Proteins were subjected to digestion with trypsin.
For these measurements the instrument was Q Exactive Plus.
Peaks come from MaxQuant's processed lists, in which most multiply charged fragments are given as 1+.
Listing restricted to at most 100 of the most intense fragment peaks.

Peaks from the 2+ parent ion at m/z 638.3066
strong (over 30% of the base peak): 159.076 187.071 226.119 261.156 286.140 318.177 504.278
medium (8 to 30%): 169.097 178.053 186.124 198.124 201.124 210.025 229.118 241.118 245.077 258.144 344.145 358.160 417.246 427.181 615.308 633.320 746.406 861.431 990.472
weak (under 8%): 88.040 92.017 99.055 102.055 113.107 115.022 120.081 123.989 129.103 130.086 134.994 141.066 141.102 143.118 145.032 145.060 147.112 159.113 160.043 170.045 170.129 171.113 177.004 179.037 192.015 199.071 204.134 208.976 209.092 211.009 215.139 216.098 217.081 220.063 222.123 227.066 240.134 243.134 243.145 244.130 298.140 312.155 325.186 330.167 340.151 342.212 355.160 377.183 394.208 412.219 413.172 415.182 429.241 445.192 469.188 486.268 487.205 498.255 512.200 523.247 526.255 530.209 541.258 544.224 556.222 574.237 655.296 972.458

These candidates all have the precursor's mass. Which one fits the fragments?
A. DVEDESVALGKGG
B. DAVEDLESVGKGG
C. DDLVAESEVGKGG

Chosen: B (DAVEDLESVGKGG). Matches (b and y ions) = 3 for A, 12 for B and 5 for C.

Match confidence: secure
Peak labels: 187.071 is b2, 318.177 is y4, 159.076 is a2, 504.278 is y6, 261.156 is y3, 286.140 is b3, 229.118 is int. VE, 417.246 is y5, 633.320 is y7, 861.431 is y9, 344.145 is int. VED, 201.124 is int. VE-28, 990.472 is y10, 186.124 is int. GK, 746.406 is y8, 615.308 is y7-18, 358.160 is int. EDL, 258.144 is a3, 245.077 is int. ED, 340.151 is int. EDL-18, 312.155 is int. LES-18, 102.055 is imm(E), 415.182 is b4, 972.458 is y10-18, 143.118 is int. AV-28, 199.071 is int. ES-18, 530.209 is b5, 171.113 is int. AV, 445.192 is int. DLES, 243.134 is int. LE, 88.040 is a1, 342.212 is int. VGKG, 217.081 is int. ES, 487.205 is int. EDLE, 330.167 is int. LES, 243.145 is y3-18, 227.066 is int. ED-18, 244.130 is y3-17, 486.268 is y6-18, 512.200 is b5-18, 215.139 is int. LE-28